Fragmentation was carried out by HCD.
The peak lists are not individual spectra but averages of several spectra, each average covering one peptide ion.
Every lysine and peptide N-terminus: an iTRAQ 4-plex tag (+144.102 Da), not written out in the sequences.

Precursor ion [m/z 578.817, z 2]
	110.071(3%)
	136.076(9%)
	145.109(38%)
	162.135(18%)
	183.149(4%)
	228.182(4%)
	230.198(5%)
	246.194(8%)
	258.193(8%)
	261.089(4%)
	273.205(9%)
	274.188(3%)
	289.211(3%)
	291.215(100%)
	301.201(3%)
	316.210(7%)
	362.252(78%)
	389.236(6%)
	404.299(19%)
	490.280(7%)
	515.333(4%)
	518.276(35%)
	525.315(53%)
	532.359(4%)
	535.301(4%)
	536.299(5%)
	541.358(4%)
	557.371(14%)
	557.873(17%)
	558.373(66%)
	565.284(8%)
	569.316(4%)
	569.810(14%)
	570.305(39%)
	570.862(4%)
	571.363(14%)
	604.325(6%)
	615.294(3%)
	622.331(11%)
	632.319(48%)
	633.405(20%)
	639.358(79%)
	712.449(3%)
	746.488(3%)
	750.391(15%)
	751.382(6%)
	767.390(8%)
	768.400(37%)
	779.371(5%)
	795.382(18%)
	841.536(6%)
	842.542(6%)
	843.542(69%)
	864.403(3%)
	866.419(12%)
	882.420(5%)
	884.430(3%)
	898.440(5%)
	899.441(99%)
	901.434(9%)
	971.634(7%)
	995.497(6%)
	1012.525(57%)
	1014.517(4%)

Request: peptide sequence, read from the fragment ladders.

The 2+ precursor ion, m/z 578.817, has neutral mass 1155.619 Da.

Series: y; read from: C-terminus; start: water plus a proton (19.018):
y1 291.215: +272.197 = K(+144.10)
y2 362.252: +71.037 = A
y3 525.315: +163.063 = Y
y4 639.358: +114.043 = N
y5 768.400: +129.042 = E
y6 899.441: +131.041 = M
Mass difference, last y ion to MH+: 257.19 = L/I with the terminal +144.10

b series read N-terminus first; origin at a proton (1.007):
b1 258.193: +257.186 = L/I with the terminal +144.10
b2 389.236: +131.043 = M
b3 518.276: +129.040 = E
b4 632.319: +114.043 = N
b5 795.382: +163.063 = Y
b6 866.419: +71.037 = A
Subtracting water and the last b ion from MH+: 272.20 = K(+144.10)

The spectrum is assigned to IMENYAK, calculated mass 1155.620 Da. The ladders do not distinguish L from I.

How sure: 99%
Fragment assignments:
136.076 → imm. Y
145.109 → intact tag
230.198 → a1
258.193 → b1
261.089 → int ME
273.205 → y1-H2O
274.188 → y1-NH3
291.215 → y1
362.252 → y2
389.236 → b2
490.280 → a3
518.276 → b3
525.315 → y3
569.810 → prec-H2O++
570.305 → prec-NH3++
604.325 → a4
615.294 → b4-NH3
622.331 → y4-NH3
632.319 → b4
639.358 → y4
750.391 → y5-H2O
751.382 → y5-H2O M+1
767.390 → a5
768.400 → y5
795.382 → b5
866.419 → b6
882.420 → y6-NH3
899.441 → y6